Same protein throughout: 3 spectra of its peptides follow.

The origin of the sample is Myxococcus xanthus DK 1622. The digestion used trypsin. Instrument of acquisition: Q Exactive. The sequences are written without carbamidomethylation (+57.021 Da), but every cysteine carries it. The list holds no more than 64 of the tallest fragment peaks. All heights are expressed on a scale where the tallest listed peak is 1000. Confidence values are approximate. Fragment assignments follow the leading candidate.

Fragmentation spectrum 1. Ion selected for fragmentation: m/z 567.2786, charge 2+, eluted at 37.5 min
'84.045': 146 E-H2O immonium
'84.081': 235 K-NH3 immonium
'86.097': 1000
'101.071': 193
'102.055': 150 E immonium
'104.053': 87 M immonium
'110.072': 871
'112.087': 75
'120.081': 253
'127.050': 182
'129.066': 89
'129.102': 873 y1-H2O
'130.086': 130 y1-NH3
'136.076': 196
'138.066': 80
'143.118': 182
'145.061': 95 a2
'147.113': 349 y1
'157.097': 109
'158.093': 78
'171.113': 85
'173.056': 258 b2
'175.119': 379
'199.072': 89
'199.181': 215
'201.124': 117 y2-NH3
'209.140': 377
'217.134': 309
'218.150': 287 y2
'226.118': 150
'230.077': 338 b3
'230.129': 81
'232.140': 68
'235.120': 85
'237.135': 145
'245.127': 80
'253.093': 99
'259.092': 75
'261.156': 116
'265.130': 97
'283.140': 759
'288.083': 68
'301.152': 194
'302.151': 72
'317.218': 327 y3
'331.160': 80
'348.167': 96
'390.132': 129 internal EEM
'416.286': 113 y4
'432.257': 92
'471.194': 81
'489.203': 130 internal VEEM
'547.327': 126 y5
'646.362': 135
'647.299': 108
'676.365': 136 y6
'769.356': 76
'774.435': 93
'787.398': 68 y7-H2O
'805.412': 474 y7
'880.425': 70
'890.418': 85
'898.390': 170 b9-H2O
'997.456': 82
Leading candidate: GDGVEEMVVAK
Probability correct: 99%

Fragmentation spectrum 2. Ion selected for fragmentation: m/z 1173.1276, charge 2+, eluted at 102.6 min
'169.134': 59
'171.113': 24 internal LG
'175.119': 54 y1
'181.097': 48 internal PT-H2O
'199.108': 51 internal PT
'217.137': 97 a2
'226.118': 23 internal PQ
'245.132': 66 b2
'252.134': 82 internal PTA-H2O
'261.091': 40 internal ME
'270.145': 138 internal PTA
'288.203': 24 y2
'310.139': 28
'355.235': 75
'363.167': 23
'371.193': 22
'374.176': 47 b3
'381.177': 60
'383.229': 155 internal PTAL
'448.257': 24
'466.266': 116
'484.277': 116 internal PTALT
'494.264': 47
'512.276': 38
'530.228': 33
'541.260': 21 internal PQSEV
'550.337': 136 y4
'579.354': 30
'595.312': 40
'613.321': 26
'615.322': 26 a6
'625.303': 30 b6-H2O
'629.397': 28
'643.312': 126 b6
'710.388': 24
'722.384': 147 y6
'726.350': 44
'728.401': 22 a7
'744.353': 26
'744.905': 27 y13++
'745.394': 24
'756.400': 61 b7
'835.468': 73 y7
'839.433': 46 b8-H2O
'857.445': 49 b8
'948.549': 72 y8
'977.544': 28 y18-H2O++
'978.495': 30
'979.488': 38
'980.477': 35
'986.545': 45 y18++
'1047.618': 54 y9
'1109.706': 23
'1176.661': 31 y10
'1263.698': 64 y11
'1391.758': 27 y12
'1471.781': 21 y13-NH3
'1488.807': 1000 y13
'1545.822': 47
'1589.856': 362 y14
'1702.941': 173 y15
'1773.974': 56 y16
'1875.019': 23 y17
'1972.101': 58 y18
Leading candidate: IMEPTALTPQSEVLLGDYVLR
Probability correct: 99%

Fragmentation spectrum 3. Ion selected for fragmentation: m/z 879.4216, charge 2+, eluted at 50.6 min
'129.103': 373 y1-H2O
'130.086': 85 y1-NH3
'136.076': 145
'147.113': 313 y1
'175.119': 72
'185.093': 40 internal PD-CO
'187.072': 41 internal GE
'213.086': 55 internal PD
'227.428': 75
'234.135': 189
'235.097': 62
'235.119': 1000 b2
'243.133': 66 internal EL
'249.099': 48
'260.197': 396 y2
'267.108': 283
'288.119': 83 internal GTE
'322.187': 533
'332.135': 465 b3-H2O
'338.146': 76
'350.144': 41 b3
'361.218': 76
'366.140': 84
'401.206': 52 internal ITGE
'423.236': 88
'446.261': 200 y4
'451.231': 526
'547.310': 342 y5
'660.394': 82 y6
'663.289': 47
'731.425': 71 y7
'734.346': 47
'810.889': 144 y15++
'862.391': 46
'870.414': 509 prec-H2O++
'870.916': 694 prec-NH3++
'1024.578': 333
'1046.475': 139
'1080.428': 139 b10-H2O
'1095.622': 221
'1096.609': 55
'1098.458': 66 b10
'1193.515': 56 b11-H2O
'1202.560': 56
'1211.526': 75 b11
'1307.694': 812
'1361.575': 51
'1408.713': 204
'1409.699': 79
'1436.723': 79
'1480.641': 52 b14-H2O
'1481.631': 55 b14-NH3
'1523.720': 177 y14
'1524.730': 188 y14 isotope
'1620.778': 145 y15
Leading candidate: HPDGTENEFAITGELK
Probability correct: 99%

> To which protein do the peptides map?
FHA domain/tetratricopeptide repeat protein (MXAN_3108, Q1D7R2).

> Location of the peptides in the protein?
HPDGTENEFAITGELK (8-23), IMEPTALTPQSEVLLGDYVLR (71-91), GDGVEEMVVAK (726-736).

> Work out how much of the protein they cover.
Of the 743 residues in the protein, the peptides cover 48, or 6%.